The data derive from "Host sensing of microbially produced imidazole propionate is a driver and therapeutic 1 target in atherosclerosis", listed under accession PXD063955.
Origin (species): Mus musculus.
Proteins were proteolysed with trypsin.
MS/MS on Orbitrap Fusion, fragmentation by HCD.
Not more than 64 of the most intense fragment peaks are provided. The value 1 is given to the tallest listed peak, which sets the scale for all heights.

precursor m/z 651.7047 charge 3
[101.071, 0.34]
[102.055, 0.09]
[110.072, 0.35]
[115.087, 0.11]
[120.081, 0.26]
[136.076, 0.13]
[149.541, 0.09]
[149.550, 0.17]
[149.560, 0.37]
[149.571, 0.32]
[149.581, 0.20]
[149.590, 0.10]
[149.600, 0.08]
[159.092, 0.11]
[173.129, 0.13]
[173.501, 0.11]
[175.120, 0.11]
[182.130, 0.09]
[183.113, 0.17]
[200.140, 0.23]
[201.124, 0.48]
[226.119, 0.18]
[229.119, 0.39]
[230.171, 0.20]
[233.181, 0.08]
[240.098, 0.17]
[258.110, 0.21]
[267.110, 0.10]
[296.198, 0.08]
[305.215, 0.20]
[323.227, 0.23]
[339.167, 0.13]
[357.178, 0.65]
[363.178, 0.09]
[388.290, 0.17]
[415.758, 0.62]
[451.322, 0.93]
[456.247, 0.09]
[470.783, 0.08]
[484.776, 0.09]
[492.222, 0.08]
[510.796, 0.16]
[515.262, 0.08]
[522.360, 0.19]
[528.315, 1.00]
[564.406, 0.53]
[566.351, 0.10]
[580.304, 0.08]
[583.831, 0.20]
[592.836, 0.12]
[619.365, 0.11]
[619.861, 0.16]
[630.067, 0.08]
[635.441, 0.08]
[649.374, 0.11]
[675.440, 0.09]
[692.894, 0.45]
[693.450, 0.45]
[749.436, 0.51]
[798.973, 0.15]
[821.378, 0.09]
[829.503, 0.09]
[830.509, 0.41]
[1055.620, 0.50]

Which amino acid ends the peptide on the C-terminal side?
Lysine (K)

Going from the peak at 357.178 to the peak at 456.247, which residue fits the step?
That is a gap of 99.069, so it matches valine (V) (residue mass 99.068).

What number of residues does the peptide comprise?
14 residues long.

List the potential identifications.
VEQVLSLEPQHELK[TMTpro]
Probability: 0.99
Next best: none

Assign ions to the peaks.
y6^2+ at 528.315; y1 at 451.322; b3 at 357.178; y4^2+ at 415.758; y2 at 564.406; y10^2+ at 749.436; y6 at 1055.620; a2 at 201.124; y9^2+ at 692.894; y3 at 693.450; y4 at 830.509; b2 at 229.119; imm. H at 110.072; imm. Q at 101.071; internal-EQ at 258.110; whole tag at 305.215; y7-H2O^2+ at 583.831; internal-PQ at 226.119; internal-EQ-H2O at 240.098; y11^2+ at 798.973; b3-H2O at 339.167; y7^2+ at 592.836; y8^2+ at 649.374; internal-HE at 267.110; imm. E at 102.055; y3-H2O at 675.440; internal-PQH at 363.178; b4 at 456.247; y5-H2O^2+ at 470.783; internal-EPQH at 492.222